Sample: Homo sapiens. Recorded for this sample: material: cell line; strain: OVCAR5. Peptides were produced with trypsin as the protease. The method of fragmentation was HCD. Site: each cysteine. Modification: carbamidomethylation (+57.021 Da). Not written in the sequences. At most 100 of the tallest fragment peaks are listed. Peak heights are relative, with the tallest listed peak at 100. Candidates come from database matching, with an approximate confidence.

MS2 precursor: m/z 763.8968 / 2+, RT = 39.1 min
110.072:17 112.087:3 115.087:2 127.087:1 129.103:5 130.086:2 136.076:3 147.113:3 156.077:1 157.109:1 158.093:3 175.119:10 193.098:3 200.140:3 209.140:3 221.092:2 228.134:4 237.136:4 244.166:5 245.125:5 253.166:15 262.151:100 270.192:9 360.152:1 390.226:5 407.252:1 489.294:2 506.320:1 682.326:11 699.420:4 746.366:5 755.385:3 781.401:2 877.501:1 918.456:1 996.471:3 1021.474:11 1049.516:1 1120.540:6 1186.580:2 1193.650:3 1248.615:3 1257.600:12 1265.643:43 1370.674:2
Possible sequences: {"LRHVGSNLCLDSR": "99%"}
Modified residues: only the fixed ones; Elemental formula: C62H107N23O20S; Calculated mass: 1525.7783 Da; Precursor mass error: +0.5 ppm; Backbone bonds with an ion: 6 of 12; Protein: Polypeptide N-acetylgalactosaminyltransferase 2 (GALNT2, Q10471); Precursor neutral mass: 1525.779 Da
Fragment ions:
y2	262.151
b11	1265.643
imm. H	110.072
b2-NH3	253.166
y11	1257.600
y9	1021.474
y1	175.119
b2	270.192
y10	1120.540
y2-NH3	245.125
b3-NH3	390.226
int(NL)	228.134
int(HV)	237.136
imm. R-NH3	112.087
precursor-NH3 2+	755.385
y1-NH3	158.093
int(HV-CO)	209.140
b11-NH3	1248.615
int(NL-CO)	200.140
b4-NH3	489.294
b4	506.320
y1-H2O	157.109
b8	877.501
y3-NH3	360.152
b3	407.252